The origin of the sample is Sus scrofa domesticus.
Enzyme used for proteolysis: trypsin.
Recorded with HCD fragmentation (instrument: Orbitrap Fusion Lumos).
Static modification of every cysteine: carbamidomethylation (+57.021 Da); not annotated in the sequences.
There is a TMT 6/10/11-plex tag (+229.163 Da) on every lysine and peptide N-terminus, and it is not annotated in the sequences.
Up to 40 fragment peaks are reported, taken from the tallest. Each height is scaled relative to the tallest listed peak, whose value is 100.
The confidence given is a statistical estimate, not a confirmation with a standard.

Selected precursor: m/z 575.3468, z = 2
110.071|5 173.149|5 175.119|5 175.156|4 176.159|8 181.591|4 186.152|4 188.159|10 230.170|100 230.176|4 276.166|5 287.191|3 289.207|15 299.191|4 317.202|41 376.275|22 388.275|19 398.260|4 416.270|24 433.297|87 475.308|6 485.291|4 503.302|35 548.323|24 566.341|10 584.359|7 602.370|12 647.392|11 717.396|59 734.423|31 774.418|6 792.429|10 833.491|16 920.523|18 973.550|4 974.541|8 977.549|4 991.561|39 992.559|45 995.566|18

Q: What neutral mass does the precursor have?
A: From (m/z − 1.00728) × 2 we get 1148.679 Da.

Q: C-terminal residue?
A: Lysine, written K.

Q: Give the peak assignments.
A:
376.28,y_1 +K
433.30,y_2 +G
548.32,y_3 +D
647.39,y_4 +V
734.42,y_5 +S
833.49,y_6 +V
317.20,b_1 +S
416.27,b_2 +V
503.30,b_3 +S
602.37,b_4 +V
717.40,b_5 +D
774.42,b_6 +G
398.26,b_2-H2O
485.29,b_3-H2O
584.36,b_4-H2O
289.21,a_1
388.28,a_2
475.31,a_3
566.34,precursor-H2O(2+)
230.17,cleaved tag

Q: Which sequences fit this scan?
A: SVSVDGK
Confidence in the match: secure
Next best: none

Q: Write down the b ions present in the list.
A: b1, b2, b3, b4, b5 and b6.

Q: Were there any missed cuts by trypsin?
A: It has none.

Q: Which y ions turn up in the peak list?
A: y1, y2, y3, y4, y5 and y6.